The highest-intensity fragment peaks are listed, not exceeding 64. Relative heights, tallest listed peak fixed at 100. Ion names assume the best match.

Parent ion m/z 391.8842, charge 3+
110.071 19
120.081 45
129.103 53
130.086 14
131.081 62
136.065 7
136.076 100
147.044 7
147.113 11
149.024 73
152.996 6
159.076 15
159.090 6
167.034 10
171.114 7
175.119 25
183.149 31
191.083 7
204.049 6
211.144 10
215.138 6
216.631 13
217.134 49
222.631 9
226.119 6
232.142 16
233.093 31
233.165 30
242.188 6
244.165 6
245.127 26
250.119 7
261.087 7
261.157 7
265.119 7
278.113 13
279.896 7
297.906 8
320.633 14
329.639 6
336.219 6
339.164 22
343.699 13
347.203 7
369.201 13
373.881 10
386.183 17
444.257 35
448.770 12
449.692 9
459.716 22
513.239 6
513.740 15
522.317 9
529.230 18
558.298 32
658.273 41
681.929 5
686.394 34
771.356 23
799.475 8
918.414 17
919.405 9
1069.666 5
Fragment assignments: 175.119 y1, 347.203 y3, 444.257 y4, 222.631 y4^2, 558.298 y5, 686.394 y6, 343.699 y6^2, 799.475 y7, 448.770 y8^2, 278.113 b2, 261.087 b2-NH3, 250.119 a2, 136.076 Imm-Y
First choice: YNPLKNPTAR, 99%
Formula: C52H84N16O15
Monoisotopic mass: 1172.6302 Da
Matched intensity: 26%
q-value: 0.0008
Source protein: Polar tube protein 2 (H312_03393, A0A059EWU7)
Organism: Anncaliia algerae
Order not fixed by the main ion series: Y1-N2, T8-A9

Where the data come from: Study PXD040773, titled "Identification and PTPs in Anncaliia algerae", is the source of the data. Species: Anncaliia algerae. Sample details: material: purified polar tubes from germinated spores; extract: total extract: 2.5% SDS with 100 mM DTT. Protein cleavage by trypsin. Acquisition details: instrument Q Exactive HF, fragmentation HCD.